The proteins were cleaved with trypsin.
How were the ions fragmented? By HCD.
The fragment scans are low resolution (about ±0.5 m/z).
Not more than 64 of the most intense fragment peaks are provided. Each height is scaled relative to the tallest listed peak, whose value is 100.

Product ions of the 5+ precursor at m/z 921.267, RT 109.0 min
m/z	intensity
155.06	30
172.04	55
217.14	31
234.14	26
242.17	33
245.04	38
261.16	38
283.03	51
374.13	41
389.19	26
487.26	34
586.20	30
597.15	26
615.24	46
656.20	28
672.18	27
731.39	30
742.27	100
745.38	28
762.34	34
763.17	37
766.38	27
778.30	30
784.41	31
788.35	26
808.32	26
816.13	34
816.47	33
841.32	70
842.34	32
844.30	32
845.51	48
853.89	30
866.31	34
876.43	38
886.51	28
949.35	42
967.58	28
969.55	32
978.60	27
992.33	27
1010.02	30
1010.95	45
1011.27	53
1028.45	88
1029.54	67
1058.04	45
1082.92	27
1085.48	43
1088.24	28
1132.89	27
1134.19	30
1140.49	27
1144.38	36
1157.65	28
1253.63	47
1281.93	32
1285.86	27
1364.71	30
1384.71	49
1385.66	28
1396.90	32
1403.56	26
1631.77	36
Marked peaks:
- y8, 1028.45
- y11, 1384.71
- y13(2+), 816.13
- y16(2+), 1010.95
- y18(2+), 1132.89
- y20(2+), 1253.63
- b6, 742.27
- b7, 841.32
- a9, 967.58
- b7 isotope, 842.34
- y8 isotope, 1029.54
- y11 isotope, 1385.66
Sequence: LH(cam)TDAFVPGQPFELQFLVLENEYQVFVNNKPIC(cam)QFAHR
Match confidence: 0.15
Alternatives: LHTD(cam)AFVPGQPFELQFLVLENEYQVFVNNKPIC(cam)QFAHR (0.10); (cam)-LHTDAFVPGQPFELQFLVLENEYQVFVNNKPIC(cam)QFAHR (0.05)
Localization is not certain.
Neutral mass: 4601.299 Da